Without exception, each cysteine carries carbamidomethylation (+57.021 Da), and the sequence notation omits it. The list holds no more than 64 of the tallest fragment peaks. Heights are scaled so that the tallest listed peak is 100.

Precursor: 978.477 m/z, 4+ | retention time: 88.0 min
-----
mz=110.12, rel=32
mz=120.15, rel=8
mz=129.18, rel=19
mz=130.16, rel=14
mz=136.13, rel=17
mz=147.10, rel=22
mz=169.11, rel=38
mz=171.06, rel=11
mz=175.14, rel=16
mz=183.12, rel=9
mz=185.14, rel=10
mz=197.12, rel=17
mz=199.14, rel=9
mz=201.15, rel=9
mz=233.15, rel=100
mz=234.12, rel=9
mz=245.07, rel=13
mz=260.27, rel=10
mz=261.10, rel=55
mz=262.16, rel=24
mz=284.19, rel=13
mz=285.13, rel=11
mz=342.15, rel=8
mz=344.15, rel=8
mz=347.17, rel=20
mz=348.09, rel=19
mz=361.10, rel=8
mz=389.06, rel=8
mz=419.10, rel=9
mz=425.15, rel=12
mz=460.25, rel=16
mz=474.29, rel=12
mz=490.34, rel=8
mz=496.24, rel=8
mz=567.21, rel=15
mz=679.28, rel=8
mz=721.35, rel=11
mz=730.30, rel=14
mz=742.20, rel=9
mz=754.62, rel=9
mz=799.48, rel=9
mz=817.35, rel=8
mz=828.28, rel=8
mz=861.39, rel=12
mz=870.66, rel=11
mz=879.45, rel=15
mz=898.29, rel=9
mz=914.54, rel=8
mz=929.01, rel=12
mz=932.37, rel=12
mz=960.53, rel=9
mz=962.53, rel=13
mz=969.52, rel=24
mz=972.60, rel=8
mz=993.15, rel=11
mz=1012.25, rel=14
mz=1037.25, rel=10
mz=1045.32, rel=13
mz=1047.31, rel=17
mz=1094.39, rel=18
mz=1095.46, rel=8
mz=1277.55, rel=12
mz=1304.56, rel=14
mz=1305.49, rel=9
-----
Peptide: M[+15.9949]LSSDEVVNATGHPVGGVCPFGLEHPLPVYCDISLK
Confidence: probable, 90%
Monoisotopic mass: 3909.8740 Da; Matched intensity: 42%; Bonds covered: 10 of 35; Residues whose order the peaks leave open: M1-L2, S3-H13, P14-C19, P20-E24, H25-L27, P28-V29, Y30-D32
Labelled peaks: imm(H) = 110.12 | imm(F) = 120.15 | imm(Y) = 136.13 | y1+ = 147.10 | a2+ = 233.15 | y2+ = 260.27 | b2+ = 261.10 | y3+ = 347.17 | y4+ = 460.25 | b6+ or b13++ = 679.28 | y12++ = 721.35 | y7+ = 898.29 | y17++ = 993.15 | y28+++ or b20++ = 1012.25 | y29+++ or b10-NH3+ = 1045.32 | y9+ = 1094.39 | y9+ isotope = 1095.46 | y23++ = 1277.55 | y11+ or b25++ = 1304.56

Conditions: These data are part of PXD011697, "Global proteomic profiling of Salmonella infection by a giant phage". Source organism: Salmonella phage SPN3US. Recorded for this sample: material: cells; medium: M9CA medium with glucose. Digestion: trypsin. Data acquired on Orbitrap Fusion Lumos. Fragment tolerance: 0.5 m/z.